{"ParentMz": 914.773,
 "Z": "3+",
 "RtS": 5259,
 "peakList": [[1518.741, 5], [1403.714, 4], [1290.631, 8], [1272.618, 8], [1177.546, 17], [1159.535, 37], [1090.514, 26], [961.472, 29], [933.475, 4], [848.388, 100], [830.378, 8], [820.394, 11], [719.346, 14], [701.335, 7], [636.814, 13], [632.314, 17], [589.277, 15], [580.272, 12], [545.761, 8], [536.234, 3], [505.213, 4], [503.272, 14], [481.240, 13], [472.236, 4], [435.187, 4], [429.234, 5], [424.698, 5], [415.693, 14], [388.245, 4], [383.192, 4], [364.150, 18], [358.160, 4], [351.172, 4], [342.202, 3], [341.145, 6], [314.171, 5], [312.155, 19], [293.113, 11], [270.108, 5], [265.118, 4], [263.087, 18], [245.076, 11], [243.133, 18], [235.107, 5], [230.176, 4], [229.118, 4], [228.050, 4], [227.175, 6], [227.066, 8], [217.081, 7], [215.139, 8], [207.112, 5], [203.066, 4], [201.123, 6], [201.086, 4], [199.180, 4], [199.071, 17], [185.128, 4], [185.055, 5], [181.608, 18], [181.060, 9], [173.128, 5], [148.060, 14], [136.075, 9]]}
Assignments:
Y immonium 136.075
y1 148.060
int. SL-CO 173.128
int. SD-H2O 185.055
int. AL 185.128
int. ES-H2O 199.071
int. LL-CO 199.180
int. EA 201.086
int. SL 201.123
int. SD 203.066
int. AY-CO 207.112
int. EL-CO 215.139
int. ES 217.081
int. LL 227.175
int. LD 229.118
int. AY 235.107
int. EL 243.133
y2-H2O 245.076
y2 263.087
int. YE-CO 265.118
int. YE 293.113
int. EAL 314.171
int. LLD 342.202
int. LED 358.160
int. AYE 364.150
b2 388.245
int. SLLD 429.234
int. AYEA 435.187
b3 503.272
y4 505.213
b4 632.314
b5-H2O 701.335
b5 719.346
a6 820.394
b6-H2O 830.378
b6 848.388
a7 933.475
b7 961.472
b8 1090.514
b9-H2O 1159.535
b9 1177.546
b10-H2O 1272.618
b10 1290.631
b11 1403.714
b12 1518.741
Proposed peptide: [TMT6plex]-ASDESELESLLDATAYEALLEDE
Probability correct: 99%
Runners-up: none found
Elemental formula: C114[13C]4H185N24[15N]O49 | Calculated monoisotopic mass: 2741.2858 Da | Matched intensity: 76% | Bonds covered: 14 of 22 | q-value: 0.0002 | From protein: Glycine cleavage system H protein (gcvH, P0A6U0) | Observed mass: 2741.297 Da | Order taken from the database: A1-S2, A13-L19, L20-E21

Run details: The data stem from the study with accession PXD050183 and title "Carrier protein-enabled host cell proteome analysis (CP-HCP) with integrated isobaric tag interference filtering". Organism of origin: Escherichia coli. The sample: strain: DH5-alpha; material: cell lysate digest; medium: LB broth. Digest: trypsin. Peptides were fragmented with HCD and the spectra were recorded on Orbitrap Fusion.